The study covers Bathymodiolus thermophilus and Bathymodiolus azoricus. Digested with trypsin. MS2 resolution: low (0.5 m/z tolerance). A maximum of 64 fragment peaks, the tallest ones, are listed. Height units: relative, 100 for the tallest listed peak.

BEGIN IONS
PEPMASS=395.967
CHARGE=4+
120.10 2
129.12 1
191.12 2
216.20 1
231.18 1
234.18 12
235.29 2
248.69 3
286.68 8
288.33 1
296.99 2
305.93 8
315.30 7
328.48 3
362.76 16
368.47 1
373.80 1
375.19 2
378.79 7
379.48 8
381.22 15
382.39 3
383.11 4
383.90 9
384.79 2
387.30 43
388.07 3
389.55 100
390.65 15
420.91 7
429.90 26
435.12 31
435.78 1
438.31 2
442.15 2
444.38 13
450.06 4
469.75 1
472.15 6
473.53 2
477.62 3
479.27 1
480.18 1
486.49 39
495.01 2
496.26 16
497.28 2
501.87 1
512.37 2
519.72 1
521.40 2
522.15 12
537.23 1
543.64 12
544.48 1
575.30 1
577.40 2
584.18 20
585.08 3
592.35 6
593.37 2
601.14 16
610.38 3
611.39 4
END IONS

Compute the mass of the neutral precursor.
Neutral mass: 1579.839 Da; formula: (m/z − 1.00728) × 4.

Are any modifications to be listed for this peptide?
No, there is none to report.

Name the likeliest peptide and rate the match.
KRFPELSLNDFSK
Estimated confidence: confident

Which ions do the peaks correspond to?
[(234.18, "y2 +SK"), (381.22, "y3 +F"), (496.26, "y4 +D"), (610.38, "y5 +N"), (305.93, "y5^2"), (429.90, "b7^2"), (486.49, "b8^2 +L"), (543.64, "b9^2 +N"), (601.14, "b10^2 +D"), (382.39, "y3 13C"), (497.28, "y4 13C")]

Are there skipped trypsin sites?
2 skipped, after K1 and R2.

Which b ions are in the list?
b7, b8, b9 and b10.